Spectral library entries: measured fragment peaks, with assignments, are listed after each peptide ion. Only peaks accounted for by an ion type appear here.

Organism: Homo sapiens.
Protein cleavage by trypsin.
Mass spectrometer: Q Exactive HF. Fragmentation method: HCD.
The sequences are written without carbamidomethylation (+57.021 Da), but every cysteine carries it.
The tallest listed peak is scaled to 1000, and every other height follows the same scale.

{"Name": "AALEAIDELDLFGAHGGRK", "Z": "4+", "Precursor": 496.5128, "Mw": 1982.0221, "ions": [[143.0808, 108, "b2"], [201.1235, 330, "int(ID-CO)"], [215.1398, 175, "int(LE-CO)"], [217.0819, 98, "int(DE-CO)"], [229.1185, 244, "int(ID)"], [243.1342, 227, "int(LE)"], [245.0776, 321, "int(DE)"], [256.1654, 104, "b3"], [277.6622, 146, "y5++"], [300.1534, 103, "int(AID)"], [314.1729, 266, "int(ALE)"], [341.6901, 354, "y7++"], [358.1577, 114, "int(IDE)"], [385.2097, 172, "b4"], [415.2238, 846, "y8++"], [417.2575, 356, "y4"], [428.2515, 130, "a5"], [456.2466, 306, "b5"], [471.7670, 569, "y9++"], [520.2725, 111, "y10-H2O++"], [529.2808, 1000, "y10++"], [554.3104, 265, "y5"], [577.3038, 103, "y11-NH3++"], [585.8198, 377, "y11++"], [625.3528, 128, "y6"], [650.3403, 154, "y12++"], [682.3749, 611, "y7"], [707.8572, 259, "y13++"], [829.4359, 344, "y8"], [1057.5538, 103, "y10"]]}
ID confidence: very high, 99%

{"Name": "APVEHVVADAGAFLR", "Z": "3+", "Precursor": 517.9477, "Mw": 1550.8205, "ions": [[110.0719, 162, "Imm-H"], [120.0812, 261, "Imm-F"], [129.0660, 53, "int(AG)"], [141.1025, 282, "a2"], [159.0766, 153, "int(AD-CO)"], [169.0970, 130, "b2"], [175.1193, 250, "y1"], [187.0724, 116, "int(AD)"], [209.1390, 67, "int(HV-CO)"], [218.1412, 57, "y3++"], [237.1344, 88, "int(HV)"], [267.1093, 122, "int(EH)"], [271.1755, 49, "y2-NH3"], [288.2028, 118, "y2"], [326.1723, 65, "int(PVE)"], [366.1767, 272, "int(VEH)"], [366.7049, 183, "b7++"], [402.2256, 51, "b8++"], [435.2713, 359, "y3"], [459.7375, 107, "b9++"], [463.2299, 336, "int(PVEH)"], [465.2449, 141, "int(VEHV)"], [506.3054, 161, "y4"], [534.2674, 347, "b5"], [562.3000, 340, "int(PVEHV)"], [563.3300, 1000, "y5"], [578.3196, 118, "y11++"], [605.3418, 79, "a6"], [633.3379, 321, "b6"], [634.3660, 730, "y6"], [661.3674, 89, "int(PVEHVV)"], [692.3734, 77, "y13++"], [731.3807, 61, "y7-H2O"], [732.4014, 156, "b7"], [740.8991, 122, "y14++"], [749.3941, 516, "y7"], [820.4319, 688, "y8"], [918.4678, 126, "b9"], [919.4976, 417, "y9"], [1018.5588, 104, "y10"]]}
ID confidence: very high, 99%

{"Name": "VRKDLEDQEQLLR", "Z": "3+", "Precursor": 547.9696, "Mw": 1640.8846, "ions": [[175.1193, 1000, "y1"], [401.2842, 364, "y3"], [428.7319, 790, "b7++"], [529.3464, 840, "y4"], [542.2955, 514, "p-NH3+++"], [658.3858, 601, "y5"], [786.4398, 309, "y6"], [856.4532, 335, "b7"], [901.4665, 410, "y7"]]}
ID confidence: very high, 99%

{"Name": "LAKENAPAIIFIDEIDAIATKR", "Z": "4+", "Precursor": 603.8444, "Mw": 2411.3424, "ions": [[169.0968, 84, "int(AP)"], [175.1188, 184, "y1"], [217.0810, 107, "int(DE-CO)"], [229.1171, 168, "int(ID)"], [233.1646, 1000, "int(IF-CO)"], [245.0766, 236, "int(DE)"], [261.1605, 445, "int(IF)"], [282.1817, 114, "int(PAI)"], [358.1600, 206, "int(IDE)"], [376.1855, 174, "int(FID)"], [398.2180, 97, "b8++"], [404.2616, 114, "y3"], [444.2654, 114, "y8++"], [475.2973, 400, "y4"], [505.2290, 161, "int(FIDE)"], [508.7889, 115, "y9++"], [556.3055, 92, "b5"], [566.3022, 480, "y10++"], [588.3784, 209, "y5"], [610.3216, 79, "b6-NH3"], [622.8442, 534, "y11++"], [627.3407, 334, "b6"], [659.4184, 488, "y6"], [696.3791, 585, "y12++"], [724.3918, 99, "b7"], [752.9184, 312, "y13++"], [774.4450, 844, "y7"], [778.4185, 136, "b8-NH3"], [795.4379, 543, "b8"], [809.4639, 78, "y14++"], [887.5222, 311, "y8"], [908.5176, 604, "b9"], [1016.5706, 222, "y9"], [1131.5980, 772, "y10"], [1244.6720, 252, "y11"]]}
ID confidence: very high, 99%